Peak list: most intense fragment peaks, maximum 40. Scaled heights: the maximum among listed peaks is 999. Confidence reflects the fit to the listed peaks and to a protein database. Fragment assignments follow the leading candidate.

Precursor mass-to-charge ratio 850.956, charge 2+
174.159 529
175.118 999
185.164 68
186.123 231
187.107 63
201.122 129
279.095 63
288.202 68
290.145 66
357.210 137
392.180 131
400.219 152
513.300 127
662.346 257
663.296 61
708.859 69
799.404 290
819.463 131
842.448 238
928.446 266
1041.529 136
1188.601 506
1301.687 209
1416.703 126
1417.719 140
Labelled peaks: {"y1": 175.118, "y2": 290.145, "y6": 662.346, "y7": 799.404, "y8": 928.446, "y9": 1041.529, "y10": 1188.601, "y11": 1301.687, "y12": 1416.703, "y12^2": 708.859, "b4": 400.219, "b5": 513.300, "internal GK": 186.123, "internal KDL": 357.210, "y12 isotope": 1417.719}
Rank 1: VGKDLFIQ(+0.98)HGLTTN(+0.98)R
Assignment confidence: 0.99
Mods: deamidation on Q8 and deamidation on N14
Neutral mass: 1699.897 Da
Residues the ladder does not order: V1-K3, G10-T13

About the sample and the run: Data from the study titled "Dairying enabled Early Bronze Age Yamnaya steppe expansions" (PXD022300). Recorded for this sample: organism: Homo sapiens; material: dental calculus (ancient). Protein cleavage by trypsin. Run on Q Exactive HF.